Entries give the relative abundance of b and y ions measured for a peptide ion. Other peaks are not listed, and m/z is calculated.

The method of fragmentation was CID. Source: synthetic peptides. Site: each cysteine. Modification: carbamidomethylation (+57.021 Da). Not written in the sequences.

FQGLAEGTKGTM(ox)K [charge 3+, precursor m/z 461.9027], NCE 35
147.113	1	y1+
147.578	1	y2++
198.102	1	y3++
226.612	1	y4++
276.134	12	b2+
290.660	1	y5++
294.148	1	y2+
333.156	1	b3+
341.184	1	y6++
369.694	3	y7++
395.196	1	y3+
434.216	2	y8++
446.240	1	b4+
452.217	2	y4+
469.734	2	y9++
495.256	1	b10++
517.277	1	b5+
526.276	2	y10++
545.780	3	b11++
554.787	100	y11++
580.312	1	y5+
618.816	4	y12++
619.298	5	b12++
646.320	1	b6+
681.360	1	y6+
703.341	1	b7+
738.381	1	y7+
804.389	1	b8+
867.424	1	y8+
932.484	1	b9+
938.461	1	y9+
1090.553	1	b11+
1108.567	1	y11+

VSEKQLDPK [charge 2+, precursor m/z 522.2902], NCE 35
147.113	1	y1+
187.108	1	b2+
244.166	50	y2+
316.150	1	b3+
359.193	1	y3+
364.719	1	y6++
400.711	1	b7++
429.240	1	y7++
444.245	1	b4+
449.237	1	b8++
472.756	2	y8++
572.304	1	b5+
600.335	1	y5+
685.388	2	b6+
728.430	2	y6+
800.415	100	b7+
857.473	1	y7+
897.468	1	b8+
944.505	1	y8+

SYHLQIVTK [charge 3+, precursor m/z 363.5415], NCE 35
147.113	7	y1+
174.118	8	y3++
194.584	1	b3++
230.660	14	y4++
248.160	31	y2+
251.103	8	b2+
251.126	8	b4++
294.689	2	y5++
315.156	45	b5++
347.229	100	y3+
351.231	8	y6++
371.698	4	b6++
388.162	9	b3+
419.761	44	y7++
421.232	8	b7++
460.313	75	y4+
471.756	2	b8++
501.246	44	b4+
501.293	44	y8++
588.372	3	y5+
629.304	35	b5+
701.456	1	y6+
742.388	11	b6+
841.457	1	b7+

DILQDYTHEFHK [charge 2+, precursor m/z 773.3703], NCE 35
229.118	7	b2+
284.172	6	y2+
342.202	14	b3+
431.240	13	y3+
470.261	11	b4+
481.230	6	y7++
558.254	5	b9++
560.283	19	y4+
585.288	28	b5+
602.773	16	y9++
659.315	100	y10++
697.342	17	y5+
700.318	62	b11++
715.857	46	y11++
748.351	9	b6+
798.389	20	y6+
849.399	7	b7+
961.453	38	y7+
986.458	14	b8+
1076.480	55	y8+
1115.500	30	b9+
1204.538	18	y9+
1262.569	34	b10+
1317.622	8	y10+
1399.628	7	b11+
1430.706	1	y11+

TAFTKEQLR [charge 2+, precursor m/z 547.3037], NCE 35
173.092	3	b2+
175.119	3	y1+
273.156	1	y4++
275.155	5	b5++
288.203	3	y2+
320.160	5	b3+
337.203	5	y5++
387.727	6	y6++
416.262	13	y3+
421.208	6	b4+
460.248	1	b8++
461.261	100	y7++
496.780	12	y8++
545.304	1	y4+
549.303	1	b5+
673.399	24	y5+
678.346	4	b6+
774.447	34	y6+
806.404	2	b7+
919.488	3	b8+
921.515	15	y7+
992.552	1	y8+

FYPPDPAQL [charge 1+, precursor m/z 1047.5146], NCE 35
311.139	1	b2+
331.198	1	y3+
408.192	1	b3+
428.250	7	y4+
505.245	1	b4+
543.277	1	y5+
620.271	1	b5+
640.330	2	y6+
717.324	1	b6+
737.383	100	y7+
788.361	1	b7+
900.446	1	y8+
916.420	5	b8+

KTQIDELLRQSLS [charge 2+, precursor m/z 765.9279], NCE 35
219.134	1	y2+
230.150	2	b2+
306.166	1	y3+
352.208	1	y6++
358.185	2	b6++
358.208	2	b3+
408.751	1	y7++
434.225	2	y4+
471.269	3	b8++
471.293	3	b4+
473.272	1	y8++
530.785	1	y9++
549.319	2	b9++
586.320	15	b5+
587.327	3	y10++
590.326	23	y5+
613.349	9	b10++
651.357	1	y11++
656.865	28	b11++
701.880	2	y12++
703.410	13	y6+
713.407	100	b12++
715.362	4	b6+
816.494	9	y7+
828.446	5	b7+
941.530	10	b8+
945.536	29	y8+
1060.563	20	y9+
1097.631	9	b9+
1173.647	10	y10+
1225.690	1	b10+
1301.706	9	y11+
1312.722	1	b11+
1402.754	14	y12+

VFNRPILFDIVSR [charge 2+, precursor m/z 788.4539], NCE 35
247.144	1	b2+
262.151	4	y2+
361.187	3	b3+
361.219	3	y3+
364.216	4	b6++
425.245	2	y7++
474.303	87	y4+
494.292	4	b8++
517.288	17	b4+
530.313	3	y9++
551.806	5	b9++
589.330	8	y5+
608.348	5	b10++
608.364	5	y10++
614.341	4	b5+
665.385	5	y11++
701.398	8	b12++
727.425	5	b6+
736.399	13	y6+
738.920	8	y12++
840.509	9	b7+
849.483	8	y7+
962.567	5	y8+
987.577	5	b8+
1059.620	68	y9+
1102.604	100	b9+
1215.688	8	b10+
1215.721	8	y10+
1314.757	9	b11+
1329.764	1	y11+
1401.789	7	b12+

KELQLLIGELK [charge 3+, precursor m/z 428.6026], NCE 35
147.113	1	y1+
186.118	1	b3++
195.123	1	y3++
223.634	1	y4++
250.147	3	b4++
258.145	1	b2+
260.197	3	y2+
280.176	26	y5++
306.689	11	b5++
336.718	17	y6++
363.231	94	b6++
371.229	3	b3+
389.239	3	y3+
393.260	4	y7++
419.773	33	b7++
446.261	71	y4+
448.284	4	b8++
457.289	1	y8++
499.287	11	b4+
512.805	2	b9++
559.345	100	y5+
569.348	3	b10++
578.353	1	y10++
612.372	54	b5+
672.429	11	y6+
725.456	30	b6+
785.513	2	y7+
838.540	1	b7+
895.561	1	b8+
1024.604	1	b9+